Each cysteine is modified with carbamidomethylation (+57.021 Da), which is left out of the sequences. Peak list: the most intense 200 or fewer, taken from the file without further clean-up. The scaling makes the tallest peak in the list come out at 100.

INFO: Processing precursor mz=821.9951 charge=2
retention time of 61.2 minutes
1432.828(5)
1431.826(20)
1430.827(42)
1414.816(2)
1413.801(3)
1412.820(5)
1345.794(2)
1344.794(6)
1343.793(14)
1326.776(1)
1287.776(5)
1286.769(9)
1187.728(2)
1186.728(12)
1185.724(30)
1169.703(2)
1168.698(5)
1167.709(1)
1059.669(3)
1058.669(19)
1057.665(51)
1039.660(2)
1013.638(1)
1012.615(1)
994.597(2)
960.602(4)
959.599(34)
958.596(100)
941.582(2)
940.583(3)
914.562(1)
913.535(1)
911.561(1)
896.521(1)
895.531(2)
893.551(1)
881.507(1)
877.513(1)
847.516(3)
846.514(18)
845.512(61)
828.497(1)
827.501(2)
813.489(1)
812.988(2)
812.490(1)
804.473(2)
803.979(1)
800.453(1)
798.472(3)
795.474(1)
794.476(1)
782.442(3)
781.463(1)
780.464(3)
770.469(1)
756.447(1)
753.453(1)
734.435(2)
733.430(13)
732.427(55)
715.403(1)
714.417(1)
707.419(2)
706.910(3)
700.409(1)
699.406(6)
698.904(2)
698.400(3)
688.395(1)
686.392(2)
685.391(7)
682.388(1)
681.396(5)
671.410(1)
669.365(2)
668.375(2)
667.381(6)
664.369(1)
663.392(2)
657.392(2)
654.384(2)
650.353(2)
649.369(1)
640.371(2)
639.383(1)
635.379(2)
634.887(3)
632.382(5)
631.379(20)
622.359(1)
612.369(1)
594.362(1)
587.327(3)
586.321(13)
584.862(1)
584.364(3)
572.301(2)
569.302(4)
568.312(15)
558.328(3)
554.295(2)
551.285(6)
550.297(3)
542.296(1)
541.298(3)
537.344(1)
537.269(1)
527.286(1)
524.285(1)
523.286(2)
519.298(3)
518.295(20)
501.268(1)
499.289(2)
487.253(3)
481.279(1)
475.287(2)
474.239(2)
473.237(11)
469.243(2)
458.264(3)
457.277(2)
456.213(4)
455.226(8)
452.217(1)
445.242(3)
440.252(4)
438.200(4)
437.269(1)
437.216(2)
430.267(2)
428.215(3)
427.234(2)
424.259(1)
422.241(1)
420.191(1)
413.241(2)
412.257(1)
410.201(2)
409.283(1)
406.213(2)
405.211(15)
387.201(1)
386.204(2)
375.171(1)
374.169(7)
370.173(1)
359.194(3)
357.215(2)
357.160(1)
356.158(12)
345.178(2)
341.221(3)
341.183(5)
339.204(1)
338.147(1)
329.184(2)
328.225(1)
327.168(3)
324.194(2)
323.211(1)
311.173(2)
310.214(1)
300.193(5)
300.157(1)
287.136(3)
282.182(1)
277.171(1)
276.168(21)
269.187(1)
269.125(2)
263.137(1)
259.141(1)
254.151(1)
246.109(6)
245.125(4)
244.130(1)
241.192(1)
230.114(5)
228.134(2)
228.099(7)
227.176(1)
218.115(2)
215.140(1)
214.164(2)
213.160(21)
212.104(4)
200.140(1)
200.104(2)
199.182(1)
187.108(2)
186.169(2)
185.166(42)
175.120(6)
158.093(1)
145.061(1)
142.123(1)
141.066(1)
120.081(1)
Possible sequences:
- LVSGTQVLLTLLETR | high
Modifications: none | Molecular formula: C73H131N19O23 | Calculated monoisotopic mass: 1641.9665 Da | Backbone bonds with an ion: 13 of 14 | From protein: Serine/threonine-protein phosphatase 6 regulatory subunit 2 (PPP6R2, O75170) | Protein positions: 265-279 | Protein's organism: Homo sapiens | Observed mass: 1641.976 Da
Matched peaks: internal-SG 145.061 | y1-NH3 158.093 | y1 175.120 | a2 185.166 | a2 isotope 186.169 | internal-VS 187.108 | internal-LL-CO 199.182 | internal-QV-CO 200.140 | internal-TQ-H2O 212.104 | b2 213.160 | b2 isotope 214.164 | internal-LT 215.140 | internal-LL 227.176 | internal-SGT-H2O 228.099 | internal-QV 228.134 | internal-TQ 230.114 | internal-VSG 244.130 | internal-SGT 246.109 | y2-NH3 259.141 | internal-GTQ-H2O 269.125 | y2 276.168 | y2 isotope 277.171 | b3-H2O 282.182 | internal-GTQ 287.136 | b3 300.193 | internal-LLT-H2O 310.214 | internal-TQV-H2O 311.173 | internal-LLT 328.225 | internal-TQV 329.184 | b4-H2O 339.204 | internal-QVL 341.221 | internal-VSGT 345.178 | b4 357.215 | internal-SGTQ 374.169 | internal-SGTQ isotope 375.171 | internal-GTQV 386.204 | y3-H2O 387.201 | y3 405.211 | y3 isotope 406.213 | a5 430.267 | b5-H2O 440.252 | b5 458.264 | y4-NH3 501.268 | y4 518.295 | y4 isotope 519.298 | a6 558.328 | b6-H2O 568.312 | y10-H2O++ 584.364 | y10-H2O++ isotope 584.862 | b6 586.321 | b6 isotope 587.327 | y5 631.379 | y5 isotope 632.382 | y11-H2O++ 634.887 | y11-NH3++ 635.379 | a7 657.392 | y12-H2O++ 663.392 | b7-H2O 667.381 | b7 685.391 | b7 isotope 686.392 | y13-H2O++ 706.910 | y6-H2O 714.417 | y6-NH3 715.403 | y6 732.427 | y6 isotope 733.430 | y6 2nd isotope 734.435 | y14-H2O++ 756.447 | b8-H2O 780.464 | b8-H2O isotope 781.463 | b8 798.472 | prec-H2O++ 812.988 | prec-H2O++ isotope 813.489 | y7-H2O 827.501 | y7 845.512 | y7 isotope 846.514 | y7 2nd isotope 847.516 | b9-H2O 893.551 | b9 911.561 | y8-H2O 940.583 | y8-H2O isotope 941.582 | y8 958.596 | y8 isotope 959.599 | y8 2nd isotope 960.602 | b10-H2O 994.597 | b10 1012.615 | y9-H2O 1039.660 | y9 1057.665 | y9 isotope 1058.669 | y9 2nd isotope 1059.669 | y10-H2O 1167.709 | y10-NH3 1168.698 | y10-NH3 isotope 1169.703 | y10 1185.724 | y10 isotope 1186.728 | y10 2nd isotope 1187.728 | y11 1286.769 | y11 isotope 1287.776 | y12-NH3 1326.776 | y12 1343.793 | y12 isotope 1344.794 | y12 2nd isotope 1345.794 | y13-H2O 1412.820 | y13-NH3 1413.801 | y13-NH3 isotope 1414.816 | y13 1430.827 | y13 isotope 1431.826 | y13 2nd isotope 1432.828

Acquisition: The sample originates from Homo sapiens. MS/MS fragmentation: HCD.